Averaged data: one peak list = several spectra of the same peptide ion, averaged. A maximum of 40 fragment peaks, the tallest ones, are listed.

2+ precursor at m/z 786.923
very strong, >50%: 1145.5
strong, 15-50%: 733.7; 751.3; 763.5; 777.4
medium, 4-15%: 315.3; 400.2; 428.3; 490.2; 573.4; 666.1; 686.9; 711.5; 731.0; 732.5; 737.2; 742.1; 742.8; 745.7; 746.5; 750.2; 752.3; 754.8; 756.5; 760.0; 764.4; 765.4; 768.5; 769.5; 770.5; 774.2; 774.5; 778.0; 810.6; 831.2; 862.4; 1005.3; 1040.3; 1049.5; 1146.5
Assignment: SLNIPDAVPSQYLR 90%
PTMs: none
Explained intensity: 46%
Bond coverage: 5 of 13
Residues whose order the peaks leave open: S1-L2, P5-A7, P9-R14
Fragment annotation:
1145.5  y10
763.5  y6
428.3  b4
810.6  b8
764.4  y6+i
862.4  y7
778.0  parent-18^2
400.2  a4
315.3  b3
1146.5  y10+i
573.4  y10^2
686.9  y12^2
711.5  b7

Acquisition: The sample derives from Schizosaccharomyces pombe. The data were collected using CID fragmentation. MS2 resolution: low (0.5 m/z tolerance).